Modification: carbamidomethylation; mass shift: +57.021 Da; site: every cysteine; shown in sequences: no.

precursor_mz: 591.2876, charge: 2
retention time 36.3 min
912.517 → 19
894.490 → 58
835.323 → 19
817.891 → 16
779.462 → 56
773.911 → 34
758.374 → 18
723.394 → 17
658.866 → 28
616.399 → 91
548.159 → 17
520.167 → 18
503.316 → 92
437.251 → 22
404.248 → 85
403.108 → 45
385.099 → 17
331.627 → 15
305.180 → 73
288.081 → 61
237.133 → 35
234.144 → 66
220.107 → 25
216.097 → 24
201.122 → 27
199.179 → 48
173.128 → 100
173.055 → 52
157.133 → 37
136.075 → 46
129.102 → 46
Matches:
* DGDDYLVVASK: 99%
Modifications: none; Elemental formula: C51H80N12O20; Monoisotopic mass: 1180.5612 Da; Matched intensity: 62%; Bonds covered: 8 of 10; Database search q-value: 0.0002; Order not fixed by the main ion series: D1-G2, S10-K11
Interpreted peaks:
912.517 → 19 (?)
894.490 → 58 (y8)
835.323 → 19 (?)
817.891 → 16 (?)
779.462 → 56 (y7)
773.911 → 34 (?)
758.374 → 18 (?)
723.394 → 17 (?)
658.866 → 28 (?)
616.399 → 91 (y6)
548.159 → 17 (b5-H2O)
520.167 → 18 (?)
503.316 → 92 (y5)
437.251 → 22 (?)
404.248 → 85 (y4)
403.108 → 45 (b4)
385.099 → 17 (b4-H2O)
331.627 → 15 (?)
305.180 → 73 (y3)
288.081 → 61 (b3)
237.133 → 35 (?)
234.144 → 66 (y2)
220.107 → 25 (?)
216.097 → 24 (?)
201.122 → 27 (?)
199.179 → 48 (?)
173.128 → 100 (?)
173.055 → 52 (b2)
157.133 → 37 (?)
136.075 → 46 (Imm-Y)
129.102 → 46 (y1-H2O)

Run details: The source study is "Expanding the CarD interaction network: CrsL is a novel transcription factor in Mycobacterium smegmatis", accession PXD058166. Sample: Mycolicibacterium smegmatis. Enzymatic digestion was performed using trypsin. How were the spectra acquired? On Orbitrap Fusion Lumos, using HCD.